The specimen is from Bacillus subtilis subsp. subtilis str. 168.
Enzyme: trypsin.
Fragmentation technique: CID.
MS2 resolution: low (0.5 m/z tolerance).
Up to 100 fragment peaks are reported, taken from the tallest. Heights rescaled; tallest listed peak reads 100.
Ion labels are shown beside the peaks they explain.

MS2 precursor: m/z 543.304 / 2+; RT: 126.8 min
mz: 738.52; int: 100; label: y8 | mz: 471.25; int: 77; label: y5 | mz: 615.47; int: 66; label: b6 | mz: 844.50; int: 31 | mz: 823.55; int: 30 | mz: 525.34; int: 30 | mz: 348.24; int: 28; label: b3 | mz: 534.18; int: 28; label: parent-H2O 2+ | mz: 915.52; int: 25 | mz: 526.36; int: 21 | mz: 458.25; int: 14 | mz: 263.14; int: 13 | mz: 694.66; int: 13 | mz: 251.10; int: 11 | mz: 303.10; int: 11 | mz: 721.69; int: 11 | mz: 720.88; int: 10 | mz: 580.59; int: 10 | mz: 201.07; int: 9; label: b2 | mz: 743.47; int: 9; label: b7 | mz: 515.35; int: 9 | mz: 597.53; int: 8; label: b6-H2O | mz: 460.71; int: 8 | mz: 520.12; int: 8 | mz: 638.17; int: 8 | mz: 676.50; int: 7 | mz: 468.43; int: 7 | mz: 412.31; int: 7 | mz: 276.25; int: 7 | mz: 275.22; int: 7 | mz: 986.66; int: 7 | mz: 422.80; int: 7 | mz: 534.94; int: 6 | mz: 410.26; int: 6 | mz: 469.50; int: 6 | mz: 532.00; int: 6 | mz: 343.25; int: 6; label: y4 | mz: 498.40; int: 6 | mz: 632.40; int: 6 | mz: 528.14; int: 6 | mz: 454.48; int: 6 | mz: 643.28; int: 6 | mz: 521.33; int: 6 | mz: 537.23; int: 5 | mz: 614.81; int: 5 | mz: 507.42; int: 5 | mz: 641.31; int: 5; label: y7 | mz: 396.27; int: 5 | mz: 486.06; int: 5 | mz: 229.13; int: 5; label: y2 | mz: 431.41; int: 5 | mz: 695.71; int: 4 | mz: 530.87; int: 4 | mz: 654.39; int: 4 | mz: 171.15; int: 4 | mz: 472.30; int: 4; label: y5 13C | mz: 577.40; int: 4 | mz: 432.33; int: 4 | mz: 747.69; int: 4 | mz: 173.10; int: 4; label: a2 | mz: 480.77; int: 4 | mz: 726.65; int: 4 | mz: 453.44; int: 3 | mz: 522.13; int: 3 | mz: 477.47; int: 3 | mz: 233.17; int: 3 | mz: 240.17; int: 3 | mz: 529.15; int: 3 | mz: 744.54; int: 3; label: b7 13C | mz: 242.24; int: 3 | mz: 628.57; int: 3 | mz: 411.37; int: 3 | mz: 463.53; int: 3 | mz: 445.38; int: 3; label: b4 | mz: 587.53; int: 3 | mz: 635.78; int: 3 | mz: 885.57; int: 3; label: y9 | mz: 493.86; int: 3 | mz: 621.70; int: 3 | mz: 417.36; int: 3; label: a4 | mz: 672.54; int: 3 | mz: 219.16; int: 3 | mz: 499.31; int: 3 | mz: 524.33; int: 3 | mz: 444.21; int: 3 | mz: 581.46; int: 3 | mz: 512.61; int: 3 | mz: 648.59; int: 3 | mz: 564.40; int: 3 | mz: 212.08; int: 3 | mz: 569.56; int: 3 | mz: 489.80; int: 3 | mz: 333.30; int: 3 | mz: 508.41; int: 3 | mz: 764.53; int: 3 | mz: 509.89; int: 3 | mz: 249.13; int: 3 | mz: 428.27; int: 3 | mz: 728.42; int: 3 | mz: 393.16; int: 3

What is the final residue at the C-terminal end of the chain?
Leucine or isoleucine (L/I)

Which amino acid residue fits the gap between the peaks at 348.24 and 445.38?
For a gap of 97.14, the match is proline (P), with residue mass 97.05.

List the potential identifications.
SIFPGIQGGPL (high)

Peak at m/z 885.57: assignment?
m/z 885.57 is y9: the last 9 residues (FPGIQGGPL), charge 1+.